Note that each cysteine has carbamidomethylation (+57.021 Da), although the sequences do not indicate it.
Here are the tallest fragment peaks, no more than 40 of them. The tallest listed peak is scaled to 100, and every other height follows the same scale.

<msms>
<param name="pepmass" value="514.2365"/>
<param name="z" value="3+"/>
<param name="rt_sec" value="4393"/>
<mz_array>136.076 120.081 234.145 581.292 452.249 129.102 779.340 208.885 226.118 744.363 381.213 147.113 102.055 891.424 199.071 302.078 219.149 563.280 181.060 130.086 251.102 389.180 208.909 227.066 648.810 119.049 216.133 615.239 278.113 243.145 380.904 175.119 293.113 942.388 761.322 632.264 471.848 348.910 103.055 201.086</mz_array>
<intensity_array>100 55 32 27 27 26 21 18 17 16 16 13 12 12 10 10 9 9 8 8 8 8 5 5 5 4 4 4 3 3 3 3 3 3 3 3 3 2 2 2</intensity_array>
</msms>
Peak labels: 147.113: y1, 234.145: y2, 381.213: y3, 452.249: y4, 581.292: y5, 744.363: y6, 891.424: y7, 648.810: y10^2+, 129.102: y1-18, 130.086: y1-17, 216.133: y2-18, 563.280: y5-18, 227.066: b2-18, 632.264: b5-18, 779.340: b6-18, 102.055: a1, 201.086: internal-EA, 243.145: internal-NK, 278.113: internal-YN, 293.113: internal-YE, 120.081: immonium F, 136.076: immonium Y
Shortlist:
- EDYNKFYEAFSK	99%
PTMs: none
Monoisotopic mass: 1539.6882 Da
Precursor error: -0.3 ppm
Matched intensity: 77%
Bond coverage: 8 of 11
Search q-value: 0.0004

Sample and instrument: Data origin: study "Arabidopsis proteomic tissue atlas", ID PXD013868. Species of origin: Arabidopsis thaliana. Conditions of this sample: strain: Columbia-0; genotype: wild type. Proteins were subjected to digestion with trypsin. Instrument and fragmentation method: Q Exactive HF, HCD.